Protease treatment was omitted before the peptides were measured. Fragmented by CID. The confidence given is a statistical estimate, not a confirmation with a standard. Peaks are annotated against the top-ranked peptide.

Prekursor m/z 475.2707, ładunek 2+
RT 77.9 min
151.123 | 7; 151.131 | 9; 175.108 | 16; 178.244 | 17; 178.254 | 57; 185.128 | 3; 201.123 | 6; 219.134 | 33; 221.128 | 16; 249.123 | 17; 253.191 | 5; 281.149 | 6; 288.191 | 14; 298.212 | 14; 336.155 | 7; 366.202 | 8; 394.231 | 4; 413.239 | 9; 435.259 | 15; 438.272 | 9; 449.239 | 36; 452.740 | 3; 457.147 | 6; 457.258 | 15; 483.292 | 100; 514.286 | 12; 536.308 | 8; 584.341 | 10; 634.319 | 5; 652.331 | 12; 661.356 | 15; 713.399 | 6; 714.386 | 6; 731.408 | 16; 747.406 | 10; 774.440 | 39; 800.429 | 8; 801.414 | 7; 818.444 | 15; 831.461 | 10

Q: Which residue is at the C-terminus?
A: Residue: leucine or isoleucine (L/I).

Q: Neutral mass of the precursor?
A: The value is 948.527 Da, the product of (m/z − 1.00728) and 2.

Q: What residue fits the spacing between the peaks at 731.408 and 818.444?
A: Delta = 87.036; match: serine (S) (residue mass 87.032).

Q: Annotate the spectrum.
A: 219.134 y2; 366.202 y3; 652.331 y6; 185.128 b2; 298.212 b3; 483.292 b5; 584.341 b6; 731.408 b7; 818.444 b8; 201.123 y2-H2O; 449.239 y4-H2O; 634.319 y6-H2O; 747.406 y7-H2O; 713.399 b7-H2O; 714.386 b7-NH3; 800.429 b8-H2O; 801.414 b8-NH3; 221.128 TF-CO internal; 249.123 TF internal; 336.155 TFS internal

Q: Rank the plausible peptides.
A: ALLGQTFSL (near certain)

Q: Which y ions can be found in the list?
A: y2, y3 and y6.

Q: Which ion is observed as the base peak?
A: At m/z 483.292: b5, corresponding to the first 5 residues (ALLGQ), charge 1+.